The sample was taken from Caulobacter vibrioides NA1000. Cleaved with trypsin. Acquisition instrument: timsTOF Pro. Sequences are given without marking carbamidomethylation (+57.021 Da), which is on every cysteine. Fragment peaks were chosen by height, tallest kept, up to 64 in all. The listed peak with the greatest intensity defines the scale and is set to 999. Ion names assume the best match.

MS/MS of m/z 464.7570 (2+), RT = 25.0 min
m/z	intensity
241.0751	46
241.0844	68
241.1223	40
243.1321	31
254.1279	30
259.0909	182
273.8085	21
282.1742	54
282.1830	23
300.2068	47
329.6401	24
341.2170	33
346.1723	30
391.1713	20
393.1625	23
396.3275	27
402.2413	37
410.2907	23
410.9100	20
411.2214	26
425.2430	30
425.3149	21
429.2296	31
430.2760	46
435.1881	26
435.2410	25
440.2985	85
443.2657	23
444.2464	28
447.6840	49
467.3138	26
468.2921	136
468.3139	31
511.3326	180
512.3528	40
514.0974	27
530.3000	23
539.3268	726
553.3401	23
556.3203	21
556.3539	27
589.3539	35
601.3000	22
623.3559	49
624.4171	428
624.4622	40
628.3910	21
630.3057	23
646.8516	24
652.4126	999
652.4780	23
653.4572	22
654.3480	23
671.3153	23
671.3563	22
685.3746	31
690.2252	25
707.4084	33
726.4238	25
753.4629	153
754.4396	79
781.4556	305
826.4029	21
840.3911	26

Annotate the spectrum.
671.3563: y6
468.2921: b4
539.3268: b5 +A
652.4126: b6 +L
781.4556: b7 +E
259.0909: y2-18
440.2985: a4
511.3326: a5
624.4171: a6
753.4629: a7
243.1321: internal-LE
282.1830: internal-PLA

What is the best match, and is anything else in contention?
  TRPLALEE (prob. 0.98)

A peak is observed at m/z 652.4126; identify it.
Peak m/z 652.4126 -> b6: the first 6 residues (TRPLAL), charge 1+.

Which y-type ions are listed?
y6.